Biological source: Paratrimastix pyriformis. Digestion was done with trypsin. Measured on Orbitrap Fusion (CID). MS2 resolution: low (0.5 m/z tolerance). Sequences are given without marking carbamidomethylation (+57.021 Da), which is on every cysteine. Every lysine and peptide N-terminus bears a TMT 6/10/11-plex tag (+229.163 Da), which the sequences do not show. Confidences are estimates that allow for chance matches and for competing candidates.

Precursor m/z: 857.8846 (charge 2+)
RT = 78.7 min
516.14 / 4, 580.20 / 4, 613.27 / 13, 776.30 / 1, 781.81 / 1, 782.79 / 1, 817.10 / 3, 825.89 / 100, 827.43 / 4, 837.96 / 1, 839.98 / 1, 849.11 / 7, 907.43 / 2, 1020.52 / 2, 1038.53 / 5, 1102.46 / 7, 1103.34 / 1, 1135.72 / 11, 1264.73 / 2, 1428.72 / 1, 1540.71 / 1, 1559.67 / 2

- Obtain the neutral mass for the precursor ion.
  Taking the proton mass 1.00728 off the m/z and then multiplying by 2 gives 1713.755 Da.

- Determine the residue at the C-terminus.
  It is arginine (R).

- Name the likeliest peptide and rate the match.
  1) GPNDYMLDEM(+15.99)ER	very strong, 99%

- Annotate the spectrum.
  580.20 (y4); 613.27 (b4); 849.11 (precursor-H2O++); 907.43 (b6); 1020.52 (b7); 1102.46 (y8); 1103.34 (y8 iso1); 1135.72 (b8); 1540.71 (b11)

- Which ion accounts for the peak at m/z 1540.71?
  The m/z 1540.71 peak is b11, meaning the first 11 residues (GPNDYMLDEME), charge 1+.

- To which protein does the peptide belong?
  T-complex protein 1 subunit alpha (PAPYR_5916, A0ABQ8UGI0), residues 767 to 778.

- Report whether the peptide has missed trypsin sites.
  Zero.

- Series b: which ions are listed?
  b4, b6, b7, b8 and b11.